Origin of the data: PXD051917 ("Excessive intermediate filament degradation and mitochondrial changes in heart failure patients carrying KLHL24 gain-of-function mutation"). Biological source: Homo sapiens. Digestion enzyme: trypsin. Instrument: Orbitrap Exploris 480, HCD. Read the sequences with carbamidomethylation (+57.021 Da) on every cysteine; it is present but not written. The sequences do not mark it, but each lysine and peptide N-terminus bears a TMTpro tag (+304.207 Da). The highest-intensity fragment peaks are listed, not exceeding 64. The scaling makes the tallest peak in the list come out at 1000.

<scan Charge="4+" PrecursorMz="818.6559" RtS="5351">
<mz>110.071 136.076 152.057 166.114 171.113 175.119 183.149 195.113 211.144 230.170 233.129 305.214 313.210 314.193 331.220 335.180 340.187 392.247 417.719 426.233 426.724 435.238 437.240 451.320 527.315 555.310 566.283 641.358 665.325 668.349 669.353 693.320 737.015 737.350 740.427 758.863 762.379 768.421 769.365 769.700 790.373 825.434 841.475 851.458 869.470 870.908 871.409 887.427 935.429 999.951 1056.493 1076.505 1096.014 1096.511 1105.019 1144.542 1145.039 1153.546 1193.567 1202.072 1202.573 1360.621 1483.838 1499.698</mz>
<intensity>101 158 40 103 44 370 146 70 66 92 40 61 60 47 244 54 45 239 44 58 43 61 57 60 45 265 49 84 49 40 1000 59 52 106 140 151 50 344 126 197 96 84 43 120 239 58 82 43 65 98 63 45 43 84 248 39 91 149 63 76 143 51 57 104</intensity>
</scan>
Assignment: SYNVTPPPIEESHPYYQEIYNDRR
Estimated confidence: firm
Theoretical neutral mass: 3270.5906 Da | Share of listed intensity explained: 86% | Bonds covered: 14 of 23 | Organism: Homo sapiens | Stretches of unproven order: S12-H13, P14-D22
Fragment annotation:
mz,ion
175.12,y1
331.22,y2
166.11,y2(2+)
758.86,y11(2+)
870.91,y13(2+)
935.43,y14(2+)
999.95,y15(2+)
1056.49,y16(2+)
1105.02,y17(2+)
737.02,y17(3+)
1153.55,y18(2+)
769.37,y18(3+)
1202.07,y19(2+)
392.25,b1
555.31,b2
669.35,b3
768.42,b4
869.47,b5
313.21,y2-H2O
314.19,y2-NH3
1076.51,y8-NH3
1499.70,y11-NH3
1096.01,y17-H2O(2+)
1096.51,y17-NH3(2+)
1144.54,y18-H2O(2+)
1193.57,y19-NH3(2+)
851.46,b5-H2O
527.32,a2
641.36,a3
740.43,a4
841.48,a5
183.15,PI-CO internal
195.11,PP internal
211.14,PI internal
340.19,PIE internal
437.24,PPIE internal
566.28,PPIEE internal
693.32,PIEESH internal
110.07,immonium H
136.08,immonium Y
305.21,cleaved tag
737.35,y17(3+) M+1
769.70,y18(3+) M+1
871.41,y13(2+) M+1
1145.04,y18-H2O(2+) M+1
1202.57,y19(2+) M+1